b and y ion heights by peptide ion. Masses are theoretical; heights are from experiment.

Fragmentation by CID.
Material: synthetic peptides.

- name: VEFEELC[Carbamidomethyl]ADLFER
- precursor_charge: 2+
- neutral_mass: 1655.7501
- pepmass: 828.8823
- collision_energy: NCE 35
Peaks
304.162;100 y2+
376.187;50 b3+
451.230;410 y3+
505.229;90 b4+
564.314;250 y4+
634.272;140 b5+
641.293;30 y10++
679.341;350 y5+
714.827;260 y11++
747.356;390 b6+
750.378;440 y6+
779.348;100 y12++
907.387;100 b7+
910.409;1000 y7+
978.424;250 b8+
1023.493;470 y8+
1093.451;180 b9+
1152.535;270 y9+
1206.535;260 b10+
1281.578;110 y10+
1353.603;80 b11+
1428.646;60 y11+
END

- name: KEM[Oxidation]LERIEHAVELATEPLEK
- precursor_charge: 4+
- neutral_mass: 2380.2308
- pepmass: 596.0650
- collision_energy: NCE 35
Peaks
243.650;10 y4++
276.155;10 y2+
358.695;50 y6++
394.213;30 y7++
394.869;30 b9+++
418.548;100 b10+++
446.242;10 y12+++
450.755;30 y8++
451.571;230 b11+++
486.292;210 y4+
489.256;60 y13+++
494.585;740 b12+++
515.277;40 y9++
523.271;130 b8++
526.951;80 y14+++
532.280;1000 b13+++
555.959;570 b14+++
564.811;30 y10++
578.984;40 y15+++
589.642;40 b15+++
615.335;100 y5+
627.319;390 b10++
632.656;40 b16+++
659.693;30 y17+++
665.007;20 b17+++
668.859;10 y12++
676.853;190 b11++
702.701;20 b18+++
716.383;440 y6+
733.380;30 y13++
741.375;580 b12++
745.716;120 b19+++
751.719;50 y19+++
787.420;250 y7+
789.922;30 y14++
797.917;290 b13++
833.435;160 b14++
883.959;30 b15++
900.504;80 y8+
948.480;30 b16++
1029.546;70 y9+
END

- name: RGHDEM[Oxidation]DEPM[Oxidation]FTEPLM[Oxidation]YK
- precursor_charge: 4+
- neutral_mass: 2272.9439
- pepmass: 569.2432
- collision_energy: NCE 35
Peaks
298.133;30 b5++
310.176;40 y2+
334.178;270 y5++
351.189;10 b3+
361.810;40 b9+++
371.650;20 b6++
398.699;20 y6++
410.822;250 b10+++
429.164;40 b7++
449.223;80 y7++
457.212;20 y3+
459.845;120 b11+++
466.216;30 b4+
493.685;770 b8++
522.757;80 y8++
536.542;280 b13+++
542.212;90 b9++
595.258;20 b5+
606.587;20 b15+++
615.729;320 b10++
644.801;30 y10++
655.599;80 b16+++
667.348;1000 y5+
689.264;240 b11++
706.622;10 y17+++
709.953;20 b17+++
739.787;70 b12++
796.391;230 y6+
804.309;250 b13++
897.439;90 y7+
909.377;10 b15++
986.363;10 b8+
1044.507;50 y8+
END

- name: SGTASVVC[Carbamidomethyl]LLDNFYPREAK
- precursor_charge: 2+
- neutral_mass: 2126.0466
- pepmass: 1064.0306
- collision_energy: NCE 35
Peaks
404.178;10 b5+
503.294;60 y4+
600.346;650 y5+
602.314;80 b7+
762.345;10 b8+
763.410;330 y6+
812.911;30 y13++
862.445;80 y14++
875.429;80 b9+
905.961;50 y15++
910.478;110 y7+
941.480;120 y16++
955.459;30 b17++
988.513;90 b10+
990.978;30 b18++
992.004;50 y17++
1020.515;50 y18++
1024.521;1000 y8+
1103.540;190 b11+
1139.548;320 y9+
1217.583;30 b12+
1252.632;280 y10+
1364.651;140 b13+
1365.716;240 y11+
1525.747;360 y12+
1527.715;290 b14+
1624.815;260 y13+
1723.884;20 y14+
1780.869;20 b16+
1810.916;20 y15+
1881.953;10 y16+
1909.911;50 b17+
END

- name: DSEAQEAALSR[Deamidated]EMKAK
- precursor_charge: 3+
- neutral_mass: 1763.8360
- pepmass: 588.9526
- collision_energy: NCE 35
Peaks
203.066;50 b2+
332.109;30 b3+
403.146;30 b4+
425.726;10 y7++
482.268;10 y8++
517.787;30 y9++
531.205;10 b5+
553.305;60 y10++
580.265;30 b11++
617.827;210 y11++
660.247;20 b6+
681.856;320 y12++
717.375;1000 y13++
781.896;620 y14++
END

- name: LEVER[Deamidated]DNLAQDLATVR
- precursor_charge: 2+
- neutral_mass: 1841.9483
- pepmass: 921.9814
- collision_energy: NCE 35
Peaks
274.187;50 y2+
342.202;30 b3+
375.235;380 y3+
446.272;320 y4+
471.245;80 b4+
559.356;240 y5+
585.293;80 b10++
628.330;50 b5+
674.383;450 y6+
686.863;20 y12++
743.357;90 b6+
751.384;80 y13++
785.391;20 b14++
800.918;200 y14++
802.442;580 y7+
857.400;70 b7+
865.439;10 y15++
873.479;1000 y8+
970.484;180 b8+
986.563;220 y9+
1041.521;130 b9+
1100.606;310 y10+
1169.580;140 b10+
1215.633;570 y11+
1284.607;120 b11+
1372.718;190 y12+
1397.691;220 b12+
1468.728;290 b13+
1501.760;60 y13+
1569.776;60 b14+
1668.844;330 b15+
END

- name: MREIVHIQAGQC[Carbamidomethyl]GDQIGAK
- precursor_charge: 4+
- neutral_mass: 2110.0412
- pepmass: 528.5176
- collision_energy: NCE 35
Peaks
218.150;20 y2+
258.661;10 y5++
275.171;160 y3+
316.174;30 y6++
344.685;50 y7++
379.206;30 b10+++
388.255;110 y4+
421.892;430 b11+++
424.700;280 y8++
440.247;10 b7++
475.236;460 b12+++
488.729;50 y9++
494.243;110 b13+++
504.276;60 b8++
516.314;200 y5+
517.240;110 y10++
532.585;30 b14+++
539.795;60 b9++
568.306;230 b10++
575.272;160 b15+++
612.966;280 b16+++
629.344;10 b5+
631.341;230 y6+
632.335;1000 b11++
655.652;120 b18+++
660.674;20 y18+++
688.362;500 y7+
712.350;110 b12++
740.861;70 b13++
741.860;10 y14++
798.375;40 b14++
848.393;130 y8+
862.404;130 b15++
947.457;10 b17++
END

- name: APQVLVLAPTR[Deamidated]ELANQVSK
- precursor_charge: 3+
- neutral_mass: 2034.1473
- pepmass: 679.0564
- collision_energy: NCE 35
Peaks
234.145;180 y2+
297.156;20 b3+
333.213;150 y3+
380.222;20 y7++
396.224;100 b4+
444.743;30 y8++
461.272;110 y4+
509.308;250 b5+
523.285;60 y9++
573.809;30 y10++
574.345;110 b11++
575.315;550 y5+
608.377;500 b6+
622.336;1000 y11++
638.867;270 b12++
646.352;660 y6+
657.854;840 y12++
695.409;200 b13++
714.396;260 y13++
721.461;720 b7+
730.927;110 b14++
759.436;320 y7+
763.930;110 y14++
787.949;70 b15++
792.498;890 b8+
820.473;40 y15++
851.978;330 b16++
870.007;60 y16++
888.479;290 y8+
889.551;110 b9+
901.512;930 b17++
934.036;30 y17++
945.028;200 b18++
982.562;30 y18++
990.598;50 b10+
1045.564;20 y9+
1147.683;30 b11+
1243.664;20 y11+
1276.726;80 b12+
1389.810;10 b13+
1460.847;10 b14+
END

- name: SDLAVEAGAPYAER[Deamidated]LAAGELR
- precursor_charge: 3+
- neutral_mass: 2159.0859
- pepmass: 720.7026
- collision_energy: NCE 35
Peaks
273.156;10 y5++
288.203;150 y2+
308.674;10 y6++
316.150;100 b3+
365.216;30 y7++
387.187;170 b4+
417.246;130 y3+
443.759;100 y8++
474.267;1000 y4+
486.256;370 b5+
508.280;60 y9++
543.799;80 y10++
545.304;730 y5+
615.298;310 b6+
616.341;810 y6+
625.330;200 y11++
673.857;840 y12++
686.336;560 b7+
709.375;570 y13++
729.425;310 y7+
737.886;640 y14++
743.357;260 b8+
773.405;720 y15++
808.402;400 b16++
814.394;470 b9+
837.926;930 y16++
843.920;600 b17++
872.431;140 b18++
886.510;110 y8+
887.460;420 y17++
911.447;30 b10+
922.979;180 y18++
936.952;220 b19++
979.521;140 y19++
993.494;220 b20++
1015.553;110 y9+
1074.510;60 b11+
1086.590;10 y10+
1145.547;30 b12+
1274.590;30 b13+
1431.675;20 b14+
END

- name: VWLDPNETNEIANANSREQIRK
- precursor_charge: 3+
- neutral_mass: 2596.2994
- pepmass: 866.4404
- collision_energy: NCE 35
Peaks
286.155;100 b2+
399.239;20 b3+
415.254;10 y6++
514.266;70 b4+
515.791;10 y8++
700.392;10 y12++
821.935;20 y14++
854.404;10 b7+
936.980;20 y16++
994.001;20 y17++
1042.528;1000 y18++
1091.512;40 b19++
1100.041;540 y19++
1101.612;20 y9+
1148.054;30 b20++
1156.583;850 y20++
1249.623;10 y21++
END

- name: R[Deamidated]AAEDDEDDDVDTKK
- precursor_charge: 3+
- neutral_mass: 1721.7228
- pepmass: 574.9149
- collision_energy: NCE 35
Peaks
188.631;40 y3++
229.130;20 b2+
272.622;20 b5++
275.208;10 y2+
295.679;70 y5++
353.193;110 y6++
376.255;120 y3+
410.706;150 y7++
429.209;20 b4+
468.219;70 y8++
491.282;110 y4+
532.741;190 y9++
544.236;100 b5+
567.197;30 b10++
590.351;200 y5+
647.768;320 y11++
659.263;20 b6+
674.245;10 b12++
705.378;110 y6+
712.289;410 y12++
747.808;1000 y13++
783.326;410 y14++
788.306;40 b7+
820.405;30 y7+
903.333;10 b8+
935.432;20 y8+
END

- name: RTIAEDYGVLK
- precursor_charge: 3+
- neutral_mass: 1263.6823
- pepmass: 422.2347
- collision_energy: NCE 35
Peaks
129.582;80 b2++
147.113;130 y1+
208.647;10 y4++
221.642;270 b4++
258.156;50 b2+
260.197;240 y2+
286.164;540 b5++
290.179;190 y5++
343.677;380 b6++
347.692;380 y6++
359.265;90 y3+
371.240;720 b3+
412.213;490 y7++
416.287;1000 y4+
442.277;850 b4+
447.732;110 y8++
453.719;90 b8++
503.254;230 b9++
504.274;30 y9++
559.796;340 b10++
571.320;270 b5+
579.350;390 y5+
686.347;360 b6+
694.377;680 y6+
823.420;150 y7+
906.432;30 b8+
1005.500;30 b9+
END

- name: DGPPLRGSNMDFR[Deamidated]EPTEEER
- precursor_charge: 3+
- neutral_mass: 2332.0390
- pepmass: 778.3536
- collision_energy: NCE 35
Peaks
270.108;10 b3+
304.162;40 y2+
380.677;140 y6++
433.204;50 y3+
445.199;20 y7++
513.245;30 b10++
523.741;80 y8++
562.247;60 y4+
570.759;100 b11++
597.275;130 y9++
636.346;70 b6+
644.293;280 b12++
654.789;20 y10++
663.294;50 y5+
693.368;20 b7+
720.309;30 y11++
722.836;390 b13++
760.347;1000 y6+
787.357;30 b14++
835.883;10 b15++
886.407;20 b16++
889.390;540 y7+
894.443;50 b9+
950.928;60 b17++
1015.450;70 b18++
1025.483;80 b10+
1032.476;30 y17++
1046.475;100 y8+
1079.971;50 b19++
1081.003;20 y18++
1140.510;160 b11+
1193.543;30 y9+
1287.579;80 b12+
1308.570;20 y10+
1444.664;20 b13+
1573.706;30 b14+
END